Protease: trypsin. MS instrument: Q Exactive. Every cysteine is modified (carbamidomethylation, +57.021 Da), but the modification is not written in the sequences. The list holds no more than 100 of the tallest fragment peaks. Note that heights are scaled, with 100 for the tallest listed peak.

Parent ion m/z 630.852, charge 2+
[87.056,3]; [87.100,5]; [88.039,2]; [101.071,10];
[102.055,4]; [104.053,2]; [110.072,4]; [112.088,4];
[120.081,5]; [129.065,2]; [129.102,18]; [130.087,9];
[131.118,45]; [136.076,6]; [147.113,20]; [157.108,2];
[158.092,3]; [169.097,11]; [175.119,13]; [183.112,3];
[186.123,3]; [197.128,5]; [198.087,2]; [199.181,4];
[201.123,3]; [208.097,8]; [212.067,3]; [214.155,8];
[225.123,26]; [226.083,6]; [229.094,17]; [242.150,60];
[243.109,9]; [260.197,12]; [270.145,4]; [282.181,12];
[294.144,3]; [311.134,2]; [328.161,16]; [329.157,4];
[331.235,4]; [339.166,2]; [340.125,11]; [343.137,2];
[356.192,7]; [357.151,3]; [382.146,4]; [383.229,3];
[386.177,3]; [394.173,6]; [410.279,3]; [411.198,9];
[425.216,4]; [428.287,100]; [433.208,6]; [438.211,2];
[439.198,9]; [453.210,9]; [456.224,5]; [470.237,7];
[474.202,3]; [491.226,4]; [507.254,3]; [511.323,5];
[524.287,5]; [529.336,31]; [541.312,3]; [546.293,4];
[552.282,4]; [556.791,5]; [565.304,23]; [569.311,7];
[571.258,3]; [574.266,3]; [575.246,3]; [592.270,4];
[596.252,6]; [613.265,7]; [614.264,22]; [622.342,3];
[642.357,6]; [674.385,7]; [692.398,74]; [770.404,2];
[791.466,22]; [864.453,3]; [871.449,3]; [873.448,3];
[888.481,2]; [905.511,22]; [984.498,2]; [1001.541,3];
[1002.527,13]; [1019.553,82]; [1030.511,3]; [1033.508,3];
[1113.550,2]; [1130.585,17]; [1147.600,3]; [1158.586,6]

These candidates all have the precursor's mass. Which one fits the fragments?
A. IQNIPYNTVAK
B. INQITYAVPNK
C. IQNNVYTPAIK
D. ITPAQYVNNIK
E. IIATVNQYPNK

Candidate C. Matches (b and y ions) = 6 for A, 4 for B, 13 for C, 4 for D and 2 for E.

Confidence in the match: almost certain, 99%
Explained peaks: immonium N at 87.06; immonium Q at 101.07; y1-18 at 129.10; y1-17 at 130.09; immonium Y at 136.08; y1 at 147.11; PA internal at 169.10; a2 at 214.16; b2-17 at 225.12; NN internal at 229.09; b2 at 242.15; QN internal at 243.11; y2 at 260.20; TPA internal at 270.15; PAI internal at 282.18; NNV internal at 328.16; y3 at 331.24; b3-17 at 339.17; b3 at 356.19; QNN internal at 357.15; TPAI internal at 383.23; y4-18 at 410.28; y4 at 428.29; YTPA internal at 433.21; b4-17 at 453.21; QNNV internal at 456.22; b4 at 470.24; NNVY internal at 491.23; y5-18 at 511.32; y5 at 529.34; a5 at 541.31; b5-17 at 552.28; y10-18(2+) at 565.30; b5 at 569.31; precursor-17(2+) at 622.34; y6-18 at 674.39; y6 at 692.40; y7 at 791.47; y8-17 at 888.48; y8 at 905.51; y9-18 at 1001.54; y9-17 at 1002.53; y9 at 1019.55; y10-17 at 1130.59